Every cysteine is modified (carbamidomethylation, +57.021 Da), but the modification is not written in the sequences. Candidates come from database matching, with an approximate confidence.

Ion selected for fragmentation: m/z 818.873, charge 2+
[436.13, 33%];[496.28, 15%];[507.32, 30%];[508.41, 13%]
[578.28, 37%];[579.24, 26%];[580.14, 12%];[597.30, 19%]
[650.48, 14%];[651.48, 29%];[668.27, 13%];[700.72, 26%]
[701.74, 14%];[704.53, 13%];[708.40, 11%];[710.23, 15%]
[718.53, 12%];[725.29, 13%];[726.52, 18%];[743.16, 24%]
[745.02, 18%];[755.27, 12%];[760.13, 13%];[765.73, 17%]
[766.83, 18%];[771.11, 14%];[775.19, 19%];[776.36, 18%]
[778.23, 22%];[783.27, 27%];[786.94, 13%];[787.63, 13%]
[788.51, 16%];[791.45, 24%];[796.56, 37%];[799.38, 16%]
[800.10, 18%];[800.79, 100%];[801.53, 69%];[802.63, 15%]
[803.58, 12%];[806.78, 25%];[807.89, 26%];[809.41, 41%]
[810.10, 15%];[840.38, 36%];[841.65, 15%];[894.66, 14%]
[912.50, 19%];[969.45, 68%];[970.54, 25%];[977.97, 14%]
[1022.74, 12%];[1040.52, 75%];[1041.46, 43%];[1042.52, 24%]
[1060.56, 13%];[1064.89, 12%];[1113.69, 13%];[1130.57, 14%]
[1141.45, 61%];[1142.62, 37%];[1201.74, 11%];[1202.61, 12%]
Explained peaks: y4 (436.13), y5 (507.32), y6 (578.28), y7 (725.29), y8 (840.38), y9 (969.45), y10 (1040.52), y11 (1141.45), b4 (496.28), b5 (597.30), b6 (668.27), b8 (912.50), b10 (1130.57), precursor-H2O++ (809.41), y5 isotope (508.41), y9 isotope (970.54), y10 isotope (1041.46), y11 isotope (1142.62)
Candidate: FANYTAEDFAAGGFR
Conf.: secure
Chemical formula: C75H101N19O23
Theoretical neutral mass: 1635.7318 Da
Explained intensity: 39%
Backbone bonds with an ion: 8 of 14
Precursor neutral mass: 1635.731 Da
Order not shown by the fragments: F1-Y4, G12-R15

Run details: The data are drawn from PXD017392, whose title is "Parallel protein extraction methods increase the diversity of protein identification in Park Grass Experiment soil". The study tests whether combining two parallel protein extraction methods, a heat/thaw/phenol/chloroform method and a surfactant-based method, increases the diversity of proteins identified from grassland soil with a well-sequenced metagenome. Soil from a control plot was extracted, and label-free LC-MS/MS was searched against a metagenome-derived database. Experimental condition: organism: uncultivated soil bacteria; material: soil (bacterial protein); setting: grassland soil, untreated control area, 5-10 cm depth. Peptides were produced with trypsin as the protease. Analysis was carried out on LTQ Orbitrap. Fragments were measured at unit resolution, so match them within 0.5 m/z.